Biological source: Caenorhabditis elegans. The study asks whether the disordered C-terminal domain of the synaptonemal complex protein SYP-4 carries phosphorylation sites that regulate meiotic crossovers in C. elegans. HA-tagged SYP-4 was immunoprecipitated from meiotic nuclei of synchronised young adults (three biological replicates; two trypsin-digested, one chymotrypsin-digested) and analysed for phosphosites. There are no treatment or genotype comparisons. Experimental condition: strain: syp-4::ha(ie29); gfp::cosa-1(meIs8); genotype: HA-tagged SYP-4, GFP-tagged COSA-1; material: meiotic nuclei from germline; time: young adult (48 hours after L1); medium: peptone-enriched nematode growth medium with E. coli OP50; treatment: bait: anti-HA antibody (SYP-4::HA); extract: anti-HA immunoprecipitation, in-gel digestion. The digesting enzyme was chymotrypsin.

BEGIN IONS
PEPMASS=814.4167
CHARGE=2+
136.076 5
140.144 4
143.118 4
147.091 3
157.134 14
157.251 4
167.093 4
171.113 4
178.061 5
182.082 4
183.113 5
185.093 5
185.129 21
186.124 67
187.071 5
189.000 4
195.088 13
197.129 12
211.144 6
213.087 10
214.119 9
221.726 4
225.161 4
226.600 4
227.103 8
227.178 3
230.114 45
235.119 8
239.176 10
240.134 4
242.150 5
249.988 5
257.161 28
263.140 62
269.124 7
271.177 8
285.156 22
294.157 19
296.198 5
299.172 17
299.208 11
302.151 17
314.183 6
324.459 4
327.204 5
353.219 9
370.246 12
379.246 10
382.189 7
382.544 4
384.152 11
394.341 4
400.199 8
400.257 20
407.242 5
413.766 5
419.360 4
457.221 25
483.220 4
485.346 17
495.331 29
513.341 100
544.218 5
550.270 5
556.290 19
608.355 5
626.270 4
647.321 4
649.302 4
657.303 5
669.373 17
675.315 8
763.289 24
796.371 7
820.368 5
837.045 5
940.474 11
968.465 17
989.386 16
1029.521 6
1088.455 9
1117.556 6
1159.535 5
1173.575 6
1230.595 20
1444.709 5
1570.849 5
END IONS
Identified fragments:
263.140,y2+ +PF
400.199,y3+ +H
457.221,y4+ +G
556.290,y5+ +V
669.373,y6+ +I
1029.521,y9+ +C(cam)TV
1173.575,y11+ +GS
1230.595,y12+ +G
185.129,b2+ +IA
242.150,b3+ +G
299.172,b4+ +G
382.189,y3-H2O+
157.134,a2+
271.177,a4+
214.119,internal-GGV
285.156,internal-AGGV
294.157,internal-VGH
407.242,internal-IVGH
Leading candidate: IAGGVGGSC(cam)TVIVGHPF (confidence 99%)
Share of listed intensity explained: 28% | Observed mass: 1626.819 Da